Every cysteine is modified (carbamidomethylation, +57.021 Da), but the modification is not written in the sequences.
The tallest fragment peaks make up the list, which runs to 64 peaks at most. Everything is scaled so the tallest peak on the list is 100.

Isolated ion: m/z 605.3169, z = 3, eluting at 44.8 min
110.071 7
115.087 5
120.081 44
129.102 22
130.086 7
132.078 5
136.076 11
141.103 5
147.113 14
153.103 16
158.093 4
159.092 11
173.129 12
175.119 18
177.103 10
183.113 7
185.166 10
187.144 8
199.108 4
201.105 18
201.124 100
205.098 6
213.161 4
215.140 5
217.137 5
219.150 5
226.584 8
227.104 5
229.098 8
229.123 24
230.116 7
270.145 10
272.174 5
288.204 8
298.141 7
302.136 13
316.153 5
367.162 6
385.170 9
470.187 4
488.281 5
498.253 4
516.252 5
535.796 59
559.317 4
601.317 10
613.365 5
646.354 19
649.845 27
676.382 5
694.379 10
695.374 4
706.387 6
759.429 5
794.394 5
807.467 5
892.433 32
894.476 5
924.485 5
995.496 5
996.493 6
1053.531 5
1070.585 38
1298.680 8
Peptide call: DLSSLPMPNEEKVNLK
Match confidence: 90%
Mods: none | Theoretical neutral mass: 1812.9292 Da | Error: -0.2 ppm | Bonds covered: 6 of 15 | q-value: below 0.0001
Labelled peaks: y1-H2O (129.102), y1-NH3 (130.086), y1 (147.113), a2 (201.124), b3-H2O (298.141), b3 (316.153), b4-H2O (385.170), int. PNEE (470.187), b5-H2O (498.253), y9^2 (535.796), y10^2 (601.317), y11^2 (649.845), y12^2 (706.387), y9 (1070.585), y11 (1298.680)

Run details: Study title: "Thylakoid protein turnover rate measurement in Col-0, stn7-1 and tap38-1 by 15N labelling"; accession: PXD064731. The biological source of the sample is Arabidopsis thaliana. The study asks how state transitions affect thylakoid protein turnover in Arabidopsis. In vivo 15N labelling was used to measure turnover rates in wild type Col-0 and in stn7-1 and tap38-1 knockout mutants, which are locked in State I and State II respectively. Only two wild-type runs, at labelling time points T0 and T1, are present here. Conditions of this sample: strain: Col-0; genotype: wild type; treatment: 15N metabolic labelling. Digest: trypsin. Peptides were fragmented with HCD and the spectra were recorded on Orbitrap Exploris 240.